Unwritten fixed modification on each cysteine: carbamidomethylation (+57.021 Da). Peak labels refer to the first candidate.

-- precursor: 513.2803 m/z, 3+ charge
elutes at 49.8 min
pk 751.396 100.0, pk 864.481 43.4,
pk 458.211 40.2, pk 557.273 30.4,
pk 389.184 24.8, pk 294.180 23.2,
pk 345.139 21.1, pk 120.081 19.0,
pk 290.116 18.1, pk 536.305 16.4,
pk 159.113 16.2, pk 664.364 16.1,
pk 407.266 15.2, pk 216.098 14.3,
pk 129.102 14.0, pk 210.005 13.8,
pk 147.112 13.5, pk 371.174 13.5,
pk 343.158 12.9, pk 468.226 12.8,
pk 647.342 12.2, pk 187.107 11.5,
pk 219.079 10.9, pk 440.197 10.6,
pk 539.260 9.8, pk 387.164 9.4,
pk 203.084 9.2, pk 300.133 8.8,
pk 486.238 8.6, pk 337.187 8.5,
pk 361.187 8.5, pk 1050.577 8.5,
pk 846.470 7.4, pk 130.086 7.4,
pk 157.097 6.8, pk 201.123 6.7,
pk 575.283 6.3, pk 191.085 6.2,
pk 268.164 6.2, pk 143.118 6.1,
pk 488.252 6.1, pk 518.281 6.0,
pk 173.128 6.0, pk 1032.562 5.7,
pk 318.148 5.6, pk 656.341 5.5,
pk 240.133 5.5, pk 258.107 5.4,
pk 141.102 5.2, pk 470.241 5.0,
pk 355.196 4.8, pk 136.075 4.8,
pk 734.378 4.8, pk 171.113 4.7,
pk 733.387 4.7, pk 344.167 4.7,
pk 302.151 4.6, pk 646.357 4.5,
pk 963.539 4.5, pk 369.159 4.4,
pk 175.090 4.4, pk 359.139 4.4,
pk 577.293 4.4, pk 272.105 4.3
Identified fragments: y1 +K (147.112) | y2 +F (294.180) | y3 +L (407.266) | y4 +E (536.305) | y5 +Q (664.364) | y6 +S (751.396) | y7 +L (864.481) | y8 +V (963.539) | y9 +S (1050.577) | b2 +VS (187.107) | b3 +M (318.148) | b4 +A (389.184) | b5 +V (488.252) | b6 +S (575.283) | y1-H2O (129.102) | y1-NH3 (130.086) | y5-H2O (646.357) | y5-NH3 (647.342) | y6-H2O (733.387) | y7-H2O (846.470) | y9-H2O (1032.562) | b3-H2O (300.133) | b4-H2O (371.174) | b5-H2O (470.241) | b6-H2O (557.273) | b7-H2O (656.341) | a2 (159.113) | a4 (361.187) | AV-CO internal (143.118) | AV internal (171.113) | LS-CO internal (173.128) | MA-CO internal (175.090) | SM-CO internal (191.085) | LS internal (201.123) | MA internal (203.084) | SQ internal (216.098) | SM internal (219.079) | QE internal (258.107) | SMA-H2O internal (272.105) | SMA internal (290.116) | MAV internal (302.151) | SQE internal (345.139) | Imm-F (120.081)
Proposed peptide: VSMAVSVLSQELFK, 0.99
Modified residues: none | Calculated monoisotopic mass: 1536.8222 Da | Explained intensity: 75% | Bond coverage: 12 of 13 | Protein match: proteasome endopeptidase complex (TGGT1_306930, S7W0V7) | Protein's organism: Toxoplasma gondii | Observed mass: 1536.819 Da

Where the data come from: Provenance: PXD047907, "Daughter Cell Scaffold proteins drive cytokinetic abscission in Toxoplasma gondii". Species sampled: Toxoplasma gondii GT1. Sample details: material: tachyzoites. Proteolysis was carried out with trypsin. Run on Q Exactive.